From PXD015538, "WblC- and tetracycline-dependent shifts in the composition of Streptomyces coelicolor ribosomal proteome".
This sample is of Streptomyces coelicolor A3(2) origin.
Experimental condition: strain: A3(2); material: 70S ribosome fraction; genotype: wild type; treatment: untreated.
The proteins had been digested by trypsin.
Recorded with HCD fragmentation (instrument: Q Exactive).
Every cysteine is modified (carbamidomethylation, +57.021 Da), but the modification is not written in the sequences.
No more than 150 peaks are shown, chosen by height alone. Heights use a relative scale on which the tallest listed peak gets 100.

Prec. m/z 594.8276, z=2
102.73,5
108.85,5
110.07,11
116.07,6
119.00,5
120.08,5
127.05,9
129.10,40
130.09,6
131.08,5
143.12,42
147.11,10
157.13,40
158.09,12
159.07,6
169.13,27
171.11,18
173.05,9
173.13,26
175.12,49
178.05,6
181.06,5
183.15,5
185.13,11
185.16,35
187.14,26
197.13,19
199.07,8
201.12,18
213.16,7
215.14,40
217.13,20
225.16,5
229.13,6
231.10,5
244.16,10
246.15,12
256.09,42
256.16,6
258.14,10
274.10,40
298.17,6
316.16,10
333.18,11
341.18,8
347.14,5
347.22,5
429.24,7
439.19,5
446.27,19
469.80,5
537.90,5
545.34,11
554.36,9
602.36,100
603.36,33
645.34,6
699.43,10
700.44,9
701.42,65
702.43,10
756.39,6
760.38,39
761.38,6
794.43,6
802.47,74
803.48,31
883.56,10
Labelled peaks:
131.08  int. SA-CO
158.09  y1-NH3
159.07  int. SA
173.05  b2
173.13  int. TV-CO
175.12  y1
185.16  int. VI-CO
187.14  int. TL-CO
197.13  int. TL-H2O
201.12  int. TV
213.16  int. VI
215.14  int. TL
229.13  y2-NH3
246.15  y2
256.09  b3-H2O
256.16  int. VGV
258.14  int. TVG
274.10  b3
316.16  y3-NH3
333.18  y3
429.24  y4-NH3
446.27  y4
545.34  y5
602.36  y6
603.36  y6 isotope
701.42  y7
702.43  y7 isotope
802.47  y8
803.48  y8 isotope
Match: GDTLTVGVISAR (99%)
Chemical formula: C50H89N15O18; Mass error: -8.7 ppm; Intensity explained: 62%; Bonds covered: 10 of 11; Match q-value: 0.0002; From protein: Hydrogenase (SCO1073, Q9K426); Position in protein: 221-232; Protein's organism: Streptomyces coelicolor; Precursor neutral mass: 1187.641 Da